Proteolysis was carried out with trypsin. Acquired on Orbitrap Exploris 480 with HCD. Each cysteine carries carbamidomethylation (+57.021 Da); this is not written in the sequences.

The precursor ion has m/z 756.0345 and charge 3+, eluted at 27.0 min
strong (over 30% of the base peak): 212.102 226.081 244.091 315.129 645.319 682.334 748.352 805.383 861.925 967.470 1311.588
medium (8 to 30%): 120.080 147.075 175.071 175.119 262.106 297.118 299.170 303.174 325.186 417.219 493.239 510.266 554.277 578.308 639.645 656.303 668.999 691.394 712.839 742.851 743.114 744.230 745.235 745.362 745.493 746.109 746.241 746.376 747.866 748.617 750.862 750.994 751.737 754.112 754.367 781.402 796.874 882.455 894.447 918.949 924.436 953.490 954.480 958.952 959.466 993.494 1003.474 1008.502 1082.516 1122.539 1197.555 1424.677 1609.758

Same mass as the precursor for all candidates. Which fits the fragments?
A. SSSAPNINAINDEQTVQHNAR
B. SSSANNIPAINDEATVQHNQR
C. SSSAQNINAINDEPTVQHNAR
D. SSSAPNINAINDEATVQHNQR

Choose D, SSSAPNINAINDEATVQHNQR. b and y ions matched to peaks: 16 for A, 18 for B, 4 for C and 22 for D.

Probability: 0.99
Fragment matches: {"967.470": "y17++", "244.091": "b3-H2O", "805.383": "y14++", "212.102": "int PN", "315.129": "b4-H2O", "682.334": "y5", "1311.588": "y11", "861.925": "y15++", "748.352": "y13++", "175.071": "b2", "958.952": "y17-NH3++", "554.277": "y4", "712.839": "y12++", "882.455": "y7", "325.186": "int PNI", "262.106": "b3", "656.303": "y11++", "918.949": "y16++", "781.402": "y6", "417.219": "y3", "953.490": "y8", "147.075": "a2", "510.266": "int PNINA", "1609.758": "y14", "1424.677": "y12", "299.170": "int INA", "1082.516": "y9", "1197.555": "y10", "668.999": "y18+++", "175.119": "y1", "303.174": "y2", "796.874": "y14-NH3++"}